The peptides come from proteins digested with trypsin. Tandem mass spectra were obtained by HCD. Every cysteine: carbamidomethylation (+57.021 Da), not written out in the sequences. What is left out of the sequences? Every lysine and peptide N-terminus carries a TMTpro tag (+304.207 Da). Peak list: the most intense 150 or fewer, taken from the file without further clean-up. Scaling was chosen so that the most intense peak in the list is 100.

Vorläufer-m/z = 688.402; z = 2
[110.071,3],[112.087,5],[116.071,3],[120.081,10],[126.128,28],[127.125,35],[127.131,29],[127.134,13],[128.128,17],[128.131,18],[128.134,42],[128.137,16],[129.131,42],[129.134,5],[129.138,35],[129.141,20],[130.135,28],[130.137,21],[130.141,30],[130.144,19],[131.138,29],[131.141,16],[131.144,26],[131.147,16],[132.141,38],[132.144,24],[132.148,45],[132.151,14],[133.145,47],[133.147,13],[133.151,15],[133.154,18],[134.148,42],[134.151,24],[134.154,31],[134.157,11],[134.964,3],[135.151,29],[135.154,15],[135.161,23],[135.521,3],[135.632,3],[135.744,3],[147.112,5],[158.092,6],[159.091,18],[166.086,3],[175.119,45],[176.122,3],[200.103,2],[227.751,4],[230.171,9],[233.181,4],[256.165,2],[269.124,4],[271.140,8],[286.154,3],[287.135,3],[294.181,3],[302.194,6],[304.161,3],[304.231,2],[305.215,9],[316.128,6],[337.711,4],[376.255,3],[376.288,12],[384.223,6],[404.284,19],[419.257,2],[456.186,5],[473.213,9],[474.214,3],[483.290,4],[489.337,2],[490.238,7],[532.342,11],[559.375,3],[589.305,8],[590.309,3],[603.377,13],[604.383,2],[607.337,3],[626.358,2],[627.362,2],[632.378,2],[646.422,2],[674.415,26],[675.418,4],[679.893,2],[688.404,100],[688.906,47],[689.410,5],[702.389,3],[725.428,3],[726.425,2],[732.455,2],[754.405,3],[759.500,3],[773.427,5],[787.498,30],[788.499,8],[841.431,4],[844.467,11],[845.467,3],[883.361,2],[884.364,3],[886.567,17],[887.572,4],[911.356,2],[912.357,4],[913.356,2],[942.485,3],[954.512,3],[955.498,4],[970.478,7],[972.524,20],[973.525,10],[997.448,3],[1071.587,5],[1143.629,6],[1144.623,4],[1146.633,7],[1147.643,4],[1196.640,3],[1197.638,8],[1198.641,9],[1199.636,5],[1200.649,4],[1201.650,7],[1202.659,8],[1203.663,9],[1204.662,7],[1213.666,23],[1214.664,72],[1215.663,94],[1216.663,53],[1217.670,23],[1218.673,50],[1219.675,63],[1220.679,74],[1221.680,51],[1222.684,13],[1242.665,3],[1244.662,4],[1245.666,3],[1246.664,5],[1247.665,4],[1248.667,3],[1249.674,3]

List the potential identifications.
VQAALVWER
Confidence: very high

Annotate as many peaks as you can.
112.087 -> immonium R-NH3; 126.128 -> reporter ion; 127.125 -> reporter ion; 127.131 -> reporter ion; 127.134 -> reporter ion; 128.128 -> reporter ion; 128.131 -> reporter ion; 128.134 -> reporter ion; 128.137 -> reporter ion; 129.131 -> reporter ion; 129.134 -> reporter ion; 129.138 -> reporter ion; 129.141 -> reporter ion; 130.135 -> reporter ion; 130.137 -> reporter ion; 130.141 -> reporter ion; 130.144 -> reporter ion; 131.138 -> reporter ion; 131.141 -> reporter ion; 131.144 -> reporter ion; 131.147 -> reporter ion; 132.141 -> reporter ion; 132.144 -> reporter ion; 132.148 -> reporter ion; 132.151 -> reporter ion; 133.145 -> reporter ion; 133.147 -> reporter ion; 133.151 -> reporter ion; 133.154 -> reporter ion; 134.148 -> reporter ion; 134.151 -> reporter ion; 134.154 -> reporter ion; 134.157 -> reporter ion; 135.151 -> reporter ion; 135.154 -> reporter ion; 135.161 -> reporter ion; 158.092 -> y1-NH3+; 159.091 -> immonium W; 175.119 -> y1+; 176.122 -> y1+ isotope; 256.165 -> int. AAL; 271.140 -> int. QAA; 286.154 -> y2-H2O+; 287.135 -> y2-NH3+; 304.161 -> y2+; 305.215 -> tag ion; 376.288 -> a1+; 384.223 -> int. QAAL; 404.284 -> b1+; 473.213 -> y3-NH3+; 474.214 -> y3-NH3+ isotope; 490.238 -> y3+; 532.342 -> b2+; 589.305 -> y4+; 590.309 -> y4+ isotope; 603.377 -> b3+; 604.383 -> b3+ isotope; 646.422 -> a4+; 674.415 -> b4+; 675.418 -> b4+ isotope; 679.893 -> parent-NH3++; 688.404 -> parent++; 688.906 -> parent++ isotope; 689.410 -> parent++ 2nd isotope; 702.389 -> y5+; 759.500 -> a5+; 773.427 -> y6+; 787.498 -> b5+; 788.499 -> b5+ isotope; 844.467 -> y7+; 845.467 -> y7+ isotope; 886.567 -> b6+; 887.572 -> b6+ isotope; 954.512 -> y8-H2O+; 955.498 -> y8-NH3+; 972.524 -> y8+; 973.525 -> y8+ isotope

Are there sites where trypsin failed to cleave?
None present.

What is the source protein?
Reticulophagy regulator 3 (RETREG3, Q86VR2), residues 56 to 64.